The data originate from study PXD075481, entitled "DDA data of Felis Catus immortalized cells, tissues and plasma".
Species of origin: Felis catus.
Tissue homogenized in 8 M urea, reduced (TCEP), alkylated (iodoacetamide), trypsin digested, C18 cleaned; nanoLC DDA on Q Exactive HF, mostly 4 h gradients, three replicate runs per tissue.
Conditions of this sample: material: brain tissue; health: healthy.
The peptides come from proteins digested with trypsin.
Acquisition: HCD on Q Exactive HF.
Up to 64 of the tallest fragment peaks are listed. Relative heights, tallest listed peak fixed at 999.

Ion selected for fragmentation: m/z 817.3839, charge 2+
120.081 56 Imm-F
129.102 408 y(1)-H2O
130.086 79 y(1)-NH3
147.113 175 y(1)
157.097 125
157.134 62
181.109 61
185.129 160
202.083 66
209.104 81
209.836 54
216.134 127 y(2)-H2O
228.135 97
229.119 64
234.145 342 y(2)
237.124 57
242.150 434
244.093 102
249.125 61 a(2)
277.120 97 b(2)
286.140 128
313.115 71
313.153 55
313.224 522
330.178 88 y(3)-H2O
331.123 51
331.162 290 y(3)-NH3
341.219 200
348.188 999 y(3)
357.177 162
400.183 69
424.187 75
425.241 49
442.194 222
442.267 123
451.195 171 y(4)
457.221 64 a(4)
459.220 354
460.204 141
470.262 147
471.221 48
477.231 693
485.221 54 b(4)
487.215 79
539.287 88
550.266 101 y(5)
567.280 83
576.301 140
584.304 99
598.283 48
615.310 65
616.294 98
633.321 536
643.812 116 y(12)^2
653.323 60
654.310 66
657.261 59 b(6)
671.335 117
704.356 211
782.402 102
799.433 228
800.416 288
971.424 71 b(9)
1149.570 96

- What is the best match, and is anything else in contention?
  FEAHGDVNTIVCNSK (very high, 99%)

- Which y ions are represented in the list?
  y1, y2, y3, y4, y5 and y12.

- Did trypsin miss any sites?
  Count: 0.